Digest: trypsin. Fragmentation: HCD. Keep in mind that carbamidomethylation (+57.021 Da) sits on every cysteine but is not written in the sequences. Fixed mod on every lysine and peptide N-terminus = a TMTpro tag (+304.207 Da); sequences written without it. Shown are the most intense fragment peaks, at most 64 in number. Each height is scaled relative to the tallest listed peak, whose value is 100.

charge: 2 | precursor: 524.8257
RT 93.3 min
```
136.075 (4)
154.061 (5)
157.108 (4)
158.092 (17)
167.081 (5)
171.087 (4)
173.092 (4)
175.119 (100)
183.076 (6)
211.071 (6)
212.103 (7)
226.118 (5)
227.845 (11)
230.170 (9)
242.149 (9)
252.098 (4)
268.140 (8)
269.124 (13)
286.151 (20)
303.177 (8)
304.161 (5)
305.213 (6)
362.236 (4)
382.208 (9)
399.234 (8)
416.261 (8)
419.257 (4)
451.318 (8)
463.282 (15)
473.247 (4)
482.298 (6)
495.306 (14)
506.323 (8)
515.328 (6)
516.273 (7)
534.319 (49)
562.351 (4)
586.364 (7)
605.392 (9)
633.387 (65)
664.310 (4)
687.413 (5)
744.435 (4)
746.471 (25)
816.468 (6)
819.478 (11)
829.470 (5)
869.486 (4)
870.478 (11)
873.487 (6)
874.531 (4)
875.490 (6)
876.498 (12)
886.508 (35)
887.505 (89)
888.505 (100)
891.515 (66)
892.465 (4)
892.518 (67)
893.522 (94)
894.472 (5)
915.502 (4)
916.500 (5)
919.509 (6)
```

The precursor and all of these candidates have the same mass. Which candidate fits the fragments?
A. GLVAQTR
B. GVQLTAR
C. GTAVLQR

Answer: C

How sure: 0.99
Annotation: 175.119: y(1); 303.177: y(2); 416.261: y(3); 515.328: y(4); 586.364: y(5); 687.413: y(6); 362.236: b(1); 463.282: b(2); 534.319: b(3); 633.387: b(4); 746.471: b(5); 874.531: b(6); 157.108: y(1)-H2O; 158.092: y(1)-NH3; 286.151: y(2)-NH3; 399.234: y(3)-NH3; 506.323: a(3); 605.392: a(4); 305.213: whole tag